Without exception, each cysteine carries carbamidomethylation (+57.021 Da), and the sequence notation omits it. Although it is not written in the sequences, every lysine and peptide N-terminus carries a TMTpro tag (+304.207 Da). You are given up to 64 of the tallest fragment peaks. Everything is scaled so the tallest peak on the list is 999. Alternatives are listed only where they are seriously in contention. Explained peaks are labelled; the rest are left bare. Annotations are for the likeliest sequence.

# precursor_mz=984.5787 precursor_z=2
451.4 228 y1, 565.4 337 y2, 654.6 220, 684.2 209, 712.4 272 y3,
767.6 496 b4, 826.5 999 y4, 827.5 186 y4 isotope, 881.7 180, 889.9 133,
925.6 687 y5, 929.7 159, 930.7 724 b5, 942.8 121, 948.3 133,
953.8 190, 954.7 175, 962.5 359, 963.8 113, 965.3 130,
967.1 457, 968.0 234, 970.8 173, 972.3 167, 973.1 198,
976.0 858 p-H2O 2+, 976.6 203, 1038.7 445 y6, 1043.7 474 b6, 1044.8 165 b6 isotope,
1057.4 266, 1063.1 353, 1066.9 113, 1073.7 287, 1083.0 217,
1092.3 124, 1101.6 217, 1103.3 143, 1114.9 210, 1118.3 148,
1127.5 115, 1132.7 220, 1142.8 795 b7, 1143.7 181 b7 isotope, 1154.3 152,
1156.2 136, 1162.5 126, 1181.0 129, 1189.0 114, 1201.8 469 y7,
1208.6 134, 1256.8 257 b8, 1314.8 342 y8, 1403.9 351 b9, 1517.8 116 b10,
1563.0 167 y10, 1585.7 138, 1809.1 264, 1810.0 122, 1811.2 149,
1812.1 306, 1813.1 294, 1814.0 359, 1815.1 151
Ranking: {"TTFLYLVNFNK": "near certain"}
Molecular formula: C82[13C]14H148N16[15N]4O23
Calculated mass: 1967.1377 Da
Mass error: +2.6 ppm
Backbone bonds with an ion: 9 of 10
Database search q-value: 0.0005
From protein: Cell surface hyaluronidase CEMIP2 (CEMIP2, Q9UHN6)
Location: 1055-1065
Organism: Homo sapiens
Residues whose order the peaks leave open: T2-F3

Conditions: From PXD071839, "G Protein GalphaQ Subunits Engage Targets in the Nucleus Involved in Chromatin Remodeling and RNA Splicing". This one is from Homo sapiens. Experimental condition: strain: HEK293A; material: cells; extract: streptavidin pulldown of biotinylated proteins; multiplexed conditions: Galphaq(Q209L)-TurboID, Galphaq(wild type)-TurboID, TurboID-CaaX control. The peptides result from digestion with trypsin. Acquisition: CID on Orbitrap Fusion. MS2 resolution: low (0.5 m/z tolerance).